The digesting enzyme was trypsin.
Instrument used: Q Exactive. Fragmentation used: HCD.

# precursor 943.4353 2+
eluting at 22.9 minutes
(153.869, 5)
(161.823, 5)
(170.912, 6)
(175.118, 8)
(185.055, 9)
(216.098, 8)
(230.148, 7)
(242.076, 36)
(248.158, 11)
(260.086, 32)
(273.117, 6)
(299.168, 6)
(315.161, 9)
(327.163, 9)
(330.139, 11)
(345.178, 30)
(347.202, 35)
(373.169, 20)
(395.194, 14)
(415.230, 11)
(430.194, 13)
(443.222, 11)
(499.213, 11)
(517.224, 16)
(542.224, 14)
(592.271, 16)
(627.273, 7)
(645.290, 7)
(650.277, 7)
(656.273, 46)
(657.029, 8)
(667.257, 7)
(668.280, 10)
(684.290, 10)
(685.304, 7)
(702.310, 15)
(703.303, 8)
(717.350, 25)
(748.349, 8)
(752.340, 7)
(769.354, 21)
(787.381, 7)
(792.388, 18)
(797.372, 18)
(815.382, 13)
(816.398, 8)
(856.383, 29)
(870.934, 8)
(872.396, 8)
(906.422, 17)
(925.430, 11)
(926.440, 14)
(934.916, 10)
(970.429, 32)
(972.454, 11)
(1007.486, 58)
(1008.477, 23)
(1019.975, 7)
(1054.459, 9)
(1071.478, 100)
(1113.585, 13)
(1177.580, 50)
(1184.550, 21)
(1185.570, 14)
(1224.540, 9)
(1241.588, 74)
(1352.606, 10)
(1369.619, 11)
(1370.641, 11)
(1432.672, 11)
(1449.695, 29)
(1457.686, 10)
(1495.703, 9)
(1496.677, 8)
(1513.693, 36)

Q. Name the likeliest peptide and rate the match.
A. DSGIGSQGITNSINM[Oxidation]M[Oxidation]TK, very high

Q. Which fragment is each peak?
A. y9 (1071.48), y11 (1241.59), y11-CH4SO (1177.58), y5 (656.27), b3-H2O (242.08), y14 (1513.69), y8 (970.43), b3 (260.09), a4 (345.18), y7 (856.38), y14-CH4SO (1449.70), y6 (769.35), y10 (1184.55), b4 (373.17), b9-H2O (797.37), y7-CH4SO (792.39), y5-CH4SO (592.27), b6 (517.22), b8 (702.31), y3 (395.19), y4 (542.22), b5 (430.19), b9 (815.38), int. GSQG (330.14), y12 (1369.62), b6-H2O (499.21), y2 (248.16), b8-H2O (684.29), parent-NH3^2 (934.92), y12-NH3 (1352.61), b2-H2O (185.06), y11-NH3 (1224.54), y9-NH3 (1054.46), y14-H2O (1495.70), int. SQ (216.10), y14-NH3 (1496.68), y14-H2O^2 (748.35), b7 (645.29), y6-NH3 (752.34), y2-H2O (230.15), b7-H2O (627.27), int. QGI (299.17), int. GSQ (273.12)

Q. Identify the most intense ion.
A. You are looking at y9 at m/z 1071.478, which corresponds to the last 9 residues (TNSINMMTK), charge 1+.

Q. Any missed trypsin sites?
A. No missed cleavages.

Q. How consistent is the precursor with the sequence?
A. +0.2 ppm, based on a calculated m/z of 943.4351.

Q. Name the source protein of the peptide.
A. NADP-dependent glyceraldehyde-3-phosphate dehydrogenase (LOC104246220, A0A1U7Y831, Nicotiana sylvestris), residues 463 to 480; number of other genes with the same peptide: 1.